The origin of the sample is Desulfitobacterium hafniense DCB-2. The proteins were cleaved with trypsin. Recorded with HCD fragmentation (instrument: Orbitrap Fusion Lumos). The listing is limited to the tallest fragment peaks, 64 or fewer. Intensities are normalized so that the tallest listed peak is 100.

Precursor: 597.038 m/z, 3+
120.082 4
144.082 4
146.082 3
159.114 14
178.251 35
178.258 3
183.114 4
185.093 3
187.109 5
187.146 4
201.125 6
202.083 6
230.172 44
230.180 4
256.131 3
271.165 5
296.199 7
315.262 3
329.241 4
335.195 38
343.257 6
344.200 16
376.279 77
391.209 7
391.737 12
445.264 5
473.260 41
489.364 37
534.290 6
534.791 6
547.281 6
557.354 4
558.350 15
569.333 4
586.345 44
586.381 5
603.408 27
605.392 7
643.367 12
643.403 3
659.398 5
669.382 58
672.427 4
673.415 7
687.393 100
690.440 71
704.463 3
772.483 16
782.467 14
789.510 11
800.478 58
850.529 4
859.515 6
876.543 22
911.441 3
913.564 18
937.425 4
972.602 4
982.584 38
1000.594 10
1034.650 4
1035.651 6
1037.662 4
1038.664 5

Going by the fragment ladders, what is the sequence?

A neutral mass of 1788.092 Da follows from the precursor at m/z 597.038 with charge 3+.

For the y series, read from the C-terminus and start from water plus a proton (19.018):
y1 376.279: +357.261 = K(+229.16)
y2 489.364: +113.085 = L/I
y3 603.408: +114.044 = N
y4 690.440: +87.032 = S
y5 789.510: +99.070 = V
y6 876.543: +87.033 = S
From the final y ion to the full peptide (MH+): 912.56 = a stretch of undetermined residues

b ladder, read from the N-terminal end, beginning with a proton (1.007):
b2 473.260: +472.253 = tentatively D + Q, or E + N, or G + W, after taking off the terminal +229.16, order unknown
b3 586.345: +113.085 = L/I
b4 687.393: +101.048 = T
b5 800.478: +113.085 = L/I
b6 913.564: +113.086 = L/I
b7 1000.594: +87.030 = S

The steps fix [472.253 Da]LTLLSVSNLK[TMT6plex], where a mass stands for residues that they leave open. L stands for leucine or isoleucine, which have the same mass.

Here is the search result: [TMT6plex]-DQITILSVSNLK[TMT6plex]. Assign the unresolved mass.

The gap of 472.253 is [TMT6plex]-DQ, calculated 472.248.
The whole peptide comes to 1788.076 Da, against 1788.092 measured.

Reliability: 0.99
Peaks accounted for: y1 +K[TMT6plex] at 376.279, y2 +L at 489.364, y3 +N at 603.408, y4 +S at 690.440, y5 +V at 789.510, y6 +S at 876.543, b2 +[TMT6plex]-DQ at 473.260, b3 +I at 586.345, b4 +T at 687.393, b5 +I at 800.478, b6 +L at 913.564, b7 +S at 1000.594, y3-NH3 at 586.381, y4-H2O at 672.427, y4-NH3 at 673.415, y5-NH3 at 772.483, y6-NH3 at 859.515, y7-NH3 at 972.602, b4-H2O at 669.382, b5-H2O at 782.467, b7-H2O at 982.584, a2 at 445.264, a3 at 558.350, a4 at 659.398, int. SV-CO at 159.114, int. LS-H2O at 183.114, int. SV at 187.109, int. LS at 201.125, int. SN at 202.083, tag ion at 230.172